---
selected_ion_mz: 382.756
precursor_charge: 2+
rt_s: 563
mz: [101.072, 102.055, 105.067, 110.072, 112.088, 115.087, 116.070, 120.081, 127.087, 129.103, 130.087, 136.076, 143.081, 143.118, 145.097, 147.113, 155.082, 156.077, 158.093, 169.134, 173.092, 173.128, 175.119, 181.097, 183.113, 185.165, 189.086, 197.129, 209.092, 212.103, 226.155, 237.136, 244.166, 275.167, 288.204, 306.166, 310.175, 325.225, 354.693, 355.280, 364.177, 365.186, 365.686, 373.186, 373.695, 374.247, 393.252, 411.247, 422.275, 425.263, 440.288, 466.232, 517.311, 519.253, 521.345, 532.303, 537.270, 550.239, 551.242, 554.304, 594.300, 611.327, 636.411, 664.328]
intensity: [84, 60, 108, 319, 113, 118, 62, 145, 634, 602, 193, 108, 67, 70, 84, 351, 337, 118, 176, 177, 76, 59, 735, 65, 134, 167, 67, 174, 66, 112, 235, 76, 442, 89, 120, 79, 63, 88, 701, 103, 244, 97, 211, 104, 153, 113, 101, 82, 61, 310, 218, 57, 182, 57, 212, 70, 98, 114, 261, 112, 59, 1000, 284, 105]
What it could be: {"KPVPVPK": "98%"}
Monoisotopic mass: 763.4956 Da; Bonds covered: 6 of 6; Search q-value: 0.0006; Source protein: Titin (TTN, Q8WZ42); Taxon: Homo sapiens; Observed mass: 763.497 Da; Stretches of unproven order: none
Fragment ions: 129.103 (y1-H2O+), 130.087 (y1-NH3+), 147.113 (y1+), 226.155 (b2+), 244.166 (y2+), 325.225 (b3+), 374.247 (prec-NH3++), 422.275 (b4+), 440.288 (y4+), 521.345 (b5+), 636.411 (y6+)

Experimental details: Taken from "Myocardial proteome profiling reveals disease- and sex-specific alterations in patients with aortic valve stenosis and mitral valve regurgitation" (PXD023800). Species sampled: Homo sapiens. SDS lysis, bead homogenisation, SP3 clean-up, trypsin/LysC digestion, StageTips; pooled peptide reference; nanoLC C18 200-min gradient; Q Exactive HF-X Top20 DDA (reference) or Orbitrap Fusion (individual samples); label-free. Conditions of this sample: run type: pooled QC; method: Q Exactive HF-X, label-free data-dependent acquisition, unfractionated. Protease: trypsin. Fragmentation | HCD.